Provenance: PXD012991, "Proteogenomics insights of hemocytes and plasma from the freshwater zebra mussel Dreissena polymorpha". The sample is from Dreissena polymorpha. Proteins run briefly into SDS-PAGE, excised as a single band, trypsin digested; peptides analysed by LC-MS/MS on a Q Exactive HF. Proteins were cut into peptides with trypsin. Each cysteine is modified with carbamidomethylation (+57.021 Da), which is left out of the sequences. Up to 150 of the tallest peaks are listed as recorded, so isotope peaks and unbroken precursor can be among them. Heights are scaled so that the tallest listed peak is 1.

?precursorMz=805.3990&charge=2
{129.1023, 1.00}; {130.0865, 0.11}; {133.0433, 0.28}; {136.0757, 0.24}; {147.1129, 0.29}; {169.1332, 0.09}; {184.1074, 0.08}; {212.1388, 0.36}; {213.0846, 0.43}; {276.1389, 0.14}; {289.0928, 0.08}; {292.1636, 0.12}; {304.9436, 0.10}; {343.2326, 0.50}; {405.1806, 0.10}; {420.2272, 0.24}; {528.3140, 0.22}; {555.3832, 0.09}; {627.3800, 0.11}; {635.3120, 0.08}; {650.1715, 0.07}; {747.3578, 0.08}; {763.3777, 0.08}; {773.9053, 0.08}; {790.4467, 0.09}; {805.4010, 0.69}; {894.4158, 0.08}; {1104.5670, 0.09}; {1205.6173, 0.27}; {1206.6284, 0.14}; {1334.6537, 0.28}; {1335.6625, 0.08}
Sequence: M(ox)KETAENYVGQPVK
Estimated probability: 99%
Modifications: oxidation on M1 | Calculated mass: 1608.7818 Da | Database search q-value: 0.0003 | Order not shown by the fragments: M1-K2, A5-N7, G10-Q11, P12-V13
Fragment matches: 129.1023 y1-H2O, 130.0865 y1-NH3, 136.0757 imm Y, 147.1129 y1, 212.1388 b2-CH4SO, 276.1389 b2, 343.2326 y3, 405.1806 b3, 528.3140 y5, 627.3800 y6, 790.4467 y7, 805.4010 precursor++, 1104.5670 y10, 1205.6173 y11, 1206.6284 y11 13C, 1334.6537 y12, 1335.6625 y12 13C